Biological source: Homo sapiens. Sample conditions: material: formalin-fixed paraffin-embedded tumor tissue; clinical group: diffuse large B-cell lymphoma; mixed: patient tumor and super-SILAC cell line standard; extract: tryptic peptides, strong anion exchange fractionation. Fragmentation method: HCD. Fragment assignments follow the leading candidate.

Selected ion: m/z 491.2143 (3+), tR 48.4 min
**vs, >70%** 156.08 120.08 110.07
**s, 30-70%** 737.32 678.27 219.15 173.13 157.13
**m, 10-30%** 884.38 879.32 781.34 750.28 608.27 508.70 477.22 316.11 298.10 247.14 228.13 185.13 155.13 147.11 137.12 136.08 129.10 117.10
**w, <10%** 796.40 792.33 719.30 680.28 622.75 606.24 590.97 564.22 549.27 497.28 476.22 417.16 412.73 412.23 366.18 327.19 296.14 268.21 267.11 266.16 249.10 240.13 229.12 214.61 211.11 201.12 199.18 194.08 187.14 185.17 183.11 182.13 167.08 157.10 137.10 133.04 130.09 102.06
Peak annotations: y1 +H 156.08, y2 +C[Carbamidomethyl] 316.11, y3 +T 417.16, y4 +F 564.22, y6 +GE 750.28, y7 +E 879.32, y8++ +H 508.70, y10++ +VE 622.75, b2 +VQ 228.13, y2-H2O 298.10, y11-NH3++ 678.27, b2-NH3 211.11, internal-VE-CO 201.12, internal-VE 229.12, internal-EH-H2O 249.10, internal-EH 267.11, Imm-E 102.06, Imm-H 110.07, Imm-F 120.08, Imm-C(cam) 133.04
Peptide candidates:
#1 VQVEHEGEFTC[Carbamidomethyl]H (99%)
PTMs: carbamidomethylation on C11 | Calculated mass: 1470.6198 Da | Share of listed intensity explained: 45% | Source protein: Sialic acid-binding Ig-like lectin 10 (SIGLEC10, Q96LC7) | Residues: 415-426 | Taxon: Homo sapiens | Precursor neutral mass: 1470.621 Da | Residues the ladder does not order: V1-Q2, V3-E4, G7-E8